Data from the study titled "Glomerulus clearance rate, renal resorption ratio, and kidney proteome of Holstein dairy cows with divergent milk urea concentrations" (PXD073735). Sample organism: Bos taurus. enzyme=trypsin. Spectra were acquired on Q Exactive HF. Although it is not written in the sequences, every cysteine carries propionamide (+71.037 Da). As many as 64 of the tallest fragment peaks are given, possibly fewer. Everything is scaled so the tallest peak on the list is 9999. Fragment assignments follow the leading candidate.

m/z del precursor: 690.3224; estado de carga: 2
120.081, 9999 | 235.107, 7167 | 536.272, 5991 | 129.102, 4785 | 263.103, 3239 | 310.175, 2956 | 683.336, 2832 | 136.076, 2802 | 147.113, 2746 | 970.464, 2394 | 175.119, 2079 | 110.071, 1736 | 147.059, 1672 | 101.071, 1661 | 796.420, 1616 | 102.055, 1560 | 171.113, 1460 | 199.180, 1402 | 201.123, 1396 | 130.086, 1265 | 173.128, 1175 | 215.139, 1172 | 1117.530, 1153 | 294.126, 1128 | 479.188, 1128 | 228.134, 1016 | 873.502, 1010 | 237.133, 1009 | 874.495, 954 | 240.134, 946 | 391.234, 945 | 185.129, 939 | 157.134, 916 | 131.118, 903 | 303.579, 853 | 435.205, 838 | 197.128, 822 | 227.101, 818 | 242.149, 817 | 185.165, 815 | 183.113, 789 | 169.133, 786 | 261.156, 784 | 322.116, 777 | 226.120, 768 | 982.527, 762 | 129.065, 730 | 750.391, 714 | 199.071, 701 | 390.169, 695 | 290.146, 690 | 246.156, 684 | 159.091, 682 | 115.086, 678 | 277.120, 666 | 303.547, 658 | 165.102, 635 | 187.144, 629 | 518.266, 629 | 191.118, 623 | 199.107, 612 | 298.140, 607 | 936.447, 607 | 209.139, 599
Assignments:
| m/z | ion |
|---|---|
| 102.06 | Imm-E |
| 120.08 | Imm-F |
| 129.10 | y1-H2O |
| 130.09 | y1-NH3 |
| 136.08 | Imm-Y |
| 147.11 | y1 |
| 199.11 | int. PE-CO |
| 227.10 | int. PE |
| 235.11 | a2 |
| 261.16 | int. LF |
| 263.10 | b2 |
| 310.18 | y2 |
| 435.21 | int. FCL |
| 518.27 | y4-H2O |
| 536.27 | y4 |
| 683.34 | y5 |
| 796.42 | y6 |
| 970.46 | y7 |
| 1117.53 | y8 |
Candidates:
1. DFFCLFPEYK: very strong, 99%
Modifications: only the fixed ones | Calculated mass: 1378.6268 Da | Error: +2.5 ppm | Share of listed intensity explained: 56% | Bonds covered: 7 of 9 | Neutral mass: 1378.630 Da